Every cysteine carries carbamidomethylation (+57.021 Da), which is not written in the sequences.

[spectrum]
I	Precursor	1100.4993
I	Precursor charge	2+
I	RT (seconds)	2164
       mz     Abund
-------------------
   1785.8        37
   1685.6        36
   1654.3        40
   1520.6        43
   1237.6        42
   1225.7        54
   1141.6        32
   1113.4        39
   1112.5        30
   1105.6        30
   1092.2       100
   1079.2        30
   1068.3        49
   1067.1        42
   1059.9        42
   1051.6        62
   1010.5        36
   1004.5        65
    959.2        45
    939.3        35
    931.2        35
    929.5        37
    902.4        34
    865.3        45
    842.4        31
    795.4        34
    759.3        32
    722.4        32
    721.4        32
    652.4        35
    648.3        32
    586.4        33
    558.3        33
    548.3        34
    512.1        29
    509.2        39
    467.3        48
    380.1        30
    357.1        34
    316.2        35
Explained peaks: 467.3 b4-H2O; 548.3 y4; 1004.5 y8
Putative peptide: QNLEETNM[+15.9949]GYDLEVEMIR
Assignment confidence: 60%
Alternative assignments: none close
Observed mass: 2198.984 Da

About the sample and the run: Experimental condition: organism: enrichment culture (Acetobacterium wieringae and Comamonas sp.); material: cells; medium: H2/bicarbonate minimal medium; treatment: isoprene; time: 10 days. Enzymatic digestion was performed using trypsin. Acquired on Orbitrap Fusion Lumos with HCD. Low-resolution MS/MS; allow 0.5 m/z on fragment masses.